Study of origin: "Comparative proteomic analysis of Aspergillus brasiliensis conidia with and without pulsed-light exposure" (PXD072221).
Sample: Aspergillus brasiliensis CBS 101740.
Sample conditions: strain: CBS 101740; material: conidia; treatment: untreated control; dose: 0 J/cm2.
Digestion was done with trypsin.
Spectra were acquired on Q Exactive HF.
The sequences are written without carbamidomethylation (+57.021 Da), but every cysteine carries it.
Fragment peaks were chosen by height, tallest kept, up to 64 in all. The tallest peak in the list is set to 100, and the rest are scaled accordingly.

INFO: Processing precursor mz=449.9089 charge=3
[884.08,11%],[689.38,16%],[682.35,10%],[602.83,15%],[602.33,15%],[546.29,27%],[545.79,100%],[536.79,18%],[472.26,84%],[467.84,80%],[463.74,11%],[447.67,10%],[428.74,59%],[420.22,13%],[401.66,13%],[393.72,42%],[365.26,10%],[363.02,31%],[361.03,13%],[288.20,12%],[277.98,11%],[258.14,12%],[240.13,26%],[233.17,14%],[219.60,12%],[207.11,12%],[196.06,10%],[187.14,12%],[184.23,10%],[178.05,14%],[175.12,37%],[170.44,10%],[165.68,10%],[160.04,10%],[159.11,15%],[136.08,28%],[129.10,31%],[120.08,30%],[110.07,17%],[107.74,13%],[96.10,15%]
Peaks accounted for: 120.08 -> imm F | 175.12 -> y_1 | 240.13 -> b_3-H2O | 258.14 -> b_3 | 420.22 -> y_7-NH3²⁺ | 428.74 -> y_7²⁺ | 463.74 -> y_8-NH3²⁺ | 472.26 -> y_8²⁺ | 536.79 -> y_9-H2O²⁺ | 545.79 -> y_9²⁺ | 602.33 -> y_10²⁺ | 602.83 -> y_10²⁺ iso1
Interpretation: GSLFSPNSNLRR (prob. 90%)
Modifications: none
Elemental formula: C57H94N20O18
Monoisotopic mass: 1346.7055 Da
Error: -0.5 ppm
Cleavages seen: 5 of 11
Protein match: Major facilitator superfamily (MFS) profile domain-containing protein (ASPBRDRAFT_56768, A0A1L9UED9)
Residues: 279-290
Taxon: Aspergillus brasiliensis
Order not fixed by the main ion series: G1-S2, P6-R11